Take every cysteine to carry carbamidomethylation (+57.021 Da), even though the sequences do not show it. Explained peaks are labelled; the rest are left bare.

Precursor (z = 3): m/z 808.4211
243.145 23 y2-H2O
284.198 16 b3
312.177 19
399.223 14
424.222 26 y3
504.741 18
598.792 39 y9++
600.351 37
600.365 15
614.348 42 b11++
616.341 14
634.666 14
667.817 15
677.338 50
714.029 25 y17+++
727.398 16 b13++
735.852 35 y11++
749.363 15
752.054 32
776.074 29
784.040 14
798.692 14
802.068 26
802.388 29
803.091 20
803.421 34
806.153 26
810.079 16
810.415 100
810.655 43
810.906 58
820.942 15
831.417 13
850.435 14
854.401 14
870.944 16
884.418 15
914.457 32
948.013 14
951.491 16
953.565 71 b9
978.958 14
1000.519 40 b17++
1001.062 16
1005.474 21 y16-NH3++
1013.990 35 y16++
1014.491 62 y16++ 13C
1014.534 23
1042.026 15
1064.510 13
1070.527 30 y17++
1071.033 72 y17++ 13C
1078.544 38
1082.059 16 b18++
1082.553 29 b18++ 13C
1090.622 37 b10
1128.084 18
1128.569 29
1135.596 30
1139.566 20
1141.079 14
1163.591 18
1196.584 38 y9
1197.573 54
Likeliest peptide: VALLAEKLDHHPEWFNVYNK - strong, 90%
Formula: C114H167N29O30
Mass error: -0.8 ppm
Matched intensity: 38%
Bonds covered: 8 of 19
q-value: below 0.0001
Residues whose order the peaks leave open: V1-L3, A5-D9, P12-E13, W14-V17, N19-K20

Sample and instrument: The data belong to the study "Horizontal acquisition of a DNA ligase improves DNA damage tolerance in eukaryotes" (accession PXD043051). Species sampled: Adineta vaga. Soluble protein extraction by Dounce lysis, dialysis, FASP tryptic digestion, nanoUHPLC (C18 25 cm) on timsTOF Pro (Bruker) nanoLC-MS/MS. Proteins were subjected to digestion with trypsin. Recorded on timsTOF Pro.